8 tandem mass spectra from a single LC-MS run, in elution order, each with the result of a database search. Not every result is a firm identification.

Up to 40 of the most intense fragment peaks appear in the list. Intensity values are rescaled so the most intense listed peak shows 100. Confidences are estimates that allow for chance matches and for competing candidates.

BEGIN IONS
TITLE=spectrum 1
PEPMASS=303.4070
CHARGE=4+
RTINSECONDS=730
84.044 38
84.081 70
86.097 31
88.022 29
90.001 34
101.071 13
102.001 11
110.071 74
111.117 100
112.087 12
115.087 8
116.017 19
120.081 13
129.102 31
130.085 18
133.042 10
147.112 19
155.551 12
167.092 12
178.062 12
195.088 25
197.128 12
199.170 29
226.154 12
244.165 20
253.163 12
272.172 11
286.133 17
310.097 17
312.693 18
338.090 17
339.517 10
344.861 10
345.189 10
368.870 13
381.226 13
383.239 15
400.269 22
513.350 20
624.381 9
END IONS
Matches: {"C(cam)GHTNQLRPK": "99%"}
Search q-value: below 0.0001
Fragment assignments: 110.071 imm. H, 84.081 imm. K-NH3, 84.044 imm. Q-NH3, 129.102 y1-H2O, 86.097 imm. L/I, 400.269 y3, 244.165 y2, 513.350 y4, 147.112 y1, 312.693 y5-NH3 2+, 130.085 y1-NH3, 383.239 y3-NH3, 101.071 imm. Q, 112.087 imm. R-NH3, 226.154 y2-H2O, 178.062 b3 2+, 133.042 a1, 624.381 y5-NH3

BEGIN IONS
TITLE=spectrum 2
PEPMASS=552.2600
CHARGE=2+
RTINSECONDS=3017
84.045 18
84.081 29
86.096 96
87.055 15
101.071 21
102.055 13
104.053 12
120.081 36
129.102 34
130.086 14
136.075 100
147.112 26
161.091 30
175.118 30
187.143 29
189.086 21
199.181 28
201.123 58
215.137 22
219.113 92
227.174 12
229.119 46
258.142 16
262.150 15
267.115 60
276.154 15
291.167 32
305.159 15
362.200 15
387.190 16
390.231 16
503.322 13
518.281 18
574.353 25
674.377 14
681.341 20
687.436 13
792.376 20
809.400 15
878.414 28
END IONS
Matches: {"YMQYLEEK": "90%"}
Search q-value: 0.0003
Fragment assignments: 136.075 imm. Y, 86.096 imm. L/I, 267.115 a2, 129.102 y1-H2O, 84.081 imm. K-NH3, 147.112 y1, 101.071 imm. Q, 681.341 y5, 792.376 y6-NH3, 84.045 imm. E-H2O, 518.281 y4, 258.142 y2-H2O, 387.190 y3-H2O, 276.154 y2, 809.400 y6, 130.086 y1-NH3, 102.055 imm. E, 104.053 imm. M

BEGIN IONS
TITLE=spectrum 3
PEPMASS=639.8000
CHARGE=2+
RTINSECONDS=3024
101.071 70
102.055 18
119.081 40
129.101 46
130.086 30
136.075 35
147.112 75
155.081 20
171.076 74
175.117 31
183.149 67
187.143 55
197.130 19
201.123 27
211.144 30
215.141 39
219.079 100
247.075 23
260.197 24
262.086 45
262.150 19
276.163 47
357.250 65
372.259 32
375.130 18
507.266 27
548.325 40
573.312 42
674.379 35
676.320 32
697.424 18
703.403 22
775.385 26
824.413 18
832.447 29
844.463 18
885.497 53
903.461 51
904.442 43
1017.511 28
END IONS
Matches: {"TC(cam)LEVGEVDTR": "99%"}
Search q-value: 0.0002
Fragment assignments: 276.163 y2, 262.086 b2, 904.442 y8, 676.320 y6, 175.117 y1, 1017.511 y9, 775.385 y7, 102.055 imm. E

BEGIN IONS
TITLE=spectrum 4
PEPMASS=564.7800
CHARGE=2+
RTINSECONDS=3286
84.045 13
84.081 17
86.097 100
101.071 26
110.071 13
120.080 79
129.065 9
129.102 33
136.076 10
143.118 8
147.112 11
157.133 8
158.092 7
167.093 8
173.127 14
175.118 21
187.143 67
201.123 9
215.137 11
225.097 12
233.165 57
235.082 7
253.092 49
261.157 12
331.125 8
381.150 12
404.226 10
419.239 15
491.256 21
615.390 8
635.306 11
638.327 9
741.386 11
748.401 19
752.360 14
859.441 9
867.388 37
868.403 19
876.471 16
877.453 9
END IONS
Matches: {"DHQITDMLR": "90%"}
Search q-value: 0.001
Fragment assignments: 86.097 imm. L/I, 253.092 b2, 101.071 imm. Q, 175.118 y1, 748.401 y6, 876.471 y7, 419.239 y3, 110.071 imm. H, 84.045 imm. Q-NH3, 225.097 a2, 381.150 b3, 635.306 y5, 859.441 y7-NH3, 158.092 y1-NH3, 235.082 b2-H2O

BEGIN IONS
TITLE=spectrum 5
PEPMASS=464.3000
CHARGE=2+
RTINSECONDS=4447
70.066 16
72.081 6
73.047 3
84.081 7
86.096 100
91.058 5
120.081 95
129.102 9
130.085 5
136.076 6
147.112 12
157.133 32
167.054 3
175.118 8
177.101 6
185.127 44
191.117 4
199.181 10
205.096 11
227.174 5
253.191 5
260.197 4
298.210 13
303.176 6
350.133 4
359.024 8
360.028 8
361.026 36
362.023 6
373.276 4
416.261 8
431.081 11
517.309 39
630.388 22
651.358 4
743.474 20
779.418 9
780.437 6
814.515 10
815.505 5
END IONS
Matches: {"IAIEQLLK": "90%"}
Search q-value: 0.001
Fragment assignments: 86.096 imm. L/I, 185.127 b2, 157.133 a2, 630.388 y5, 743.474 y6, 298.210 b3, 147.112 y1, 199.181 int LL-CO, 814.515 y7, 129.102 y1-H2O, 84.081 imm. K-NH3, 130.085 y1-NH3, 227.174 int LL, 651.358 b6-NH3, 260.197 y2, 373.276 y3

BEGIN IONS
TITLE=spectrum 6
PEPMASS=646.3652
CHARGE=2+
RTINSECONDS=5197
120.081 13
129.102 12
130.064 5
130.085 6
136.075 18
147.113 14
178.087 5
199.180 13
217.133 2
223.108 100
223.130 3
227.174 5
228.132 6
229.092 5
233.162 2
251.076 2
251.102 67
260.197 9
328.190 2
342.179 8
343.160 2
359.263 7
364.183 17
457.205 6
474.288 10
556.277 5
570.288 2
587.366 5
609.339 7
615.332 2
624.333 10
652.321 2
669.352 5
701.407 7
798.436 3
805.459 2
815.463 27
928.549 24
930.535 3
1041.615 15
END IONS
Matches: {"SYLLNNIDVLK": "99%"}
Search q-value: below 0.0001
Fragment assignments: 223.108 a2, 251.102 b2, 815.463 y7, 928.549 y8, 136.075 imm. Y, 364.183 b3, 1041.615 y9, 147.113 y1, 199.180 int LL-CO, 129.102 y1-H2O, 474.288 y4, 260.197 y2, 359.263 y3, 701.407 y6, 228.132 int LN, 130.085 y1-NH3, 227.174 int LL, 587.366 y5, 229.092 int NN, 798.436 y7-NH3, 343.160 int NID

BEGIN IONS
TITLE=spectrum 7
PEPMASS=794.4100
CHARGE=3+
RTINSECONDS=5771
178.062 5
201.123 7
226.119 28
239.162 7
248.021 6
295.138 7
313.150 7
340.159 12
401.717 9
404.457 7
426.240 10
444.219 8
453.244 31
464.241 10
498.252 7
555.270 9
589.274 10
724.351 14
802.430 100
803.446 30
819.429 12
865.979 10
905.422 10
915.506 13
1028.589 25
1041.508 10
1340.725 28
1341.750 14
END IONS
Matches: {"SVEC(cam)LPQNIPQSLIPQISETK": "90%"}
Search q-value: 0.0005
Fragment assignments: 802.430 y7, 453.244 int LPQN, 1340.725 y12, 226.119 int PQ, 1028.589 y9, 915.506 y8, 340.159 int PQN, 464.241 y4, 1041.508 b9, 589.274 b5, 401.717 y7 2+, 313.150 int PQS, 201.123 int SL, 295.138 int PQS-H2O

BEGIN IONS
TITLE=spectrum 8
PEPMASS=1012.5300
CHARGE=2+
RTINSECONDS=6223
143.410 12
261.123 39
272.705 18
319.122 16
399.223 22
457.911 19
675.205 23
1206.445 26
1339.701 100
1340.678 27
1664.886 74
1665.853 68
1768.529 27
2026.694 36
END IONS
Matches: {"YPVPDLPIYLNSSYLNR": "60%"}
Fragment assignments: 1339.701 y11, 1664.886 y14, 261.123 b2

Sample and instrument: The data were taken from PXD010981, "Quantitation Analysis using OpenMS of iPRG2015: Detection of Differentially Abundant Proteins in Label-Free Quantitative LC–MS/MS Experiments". Biological source: Saccharomyces cerevisiae. Recorded for this sample: strain: S288c (ATCC 204508); material: tryptic digest of whole cells with spiked-in protein digests; spike-in mixture: sample 1. Protease for the digest: trypsin. The peptide ions were fragmented by HCD; the mass spectrometer was Q Exactive.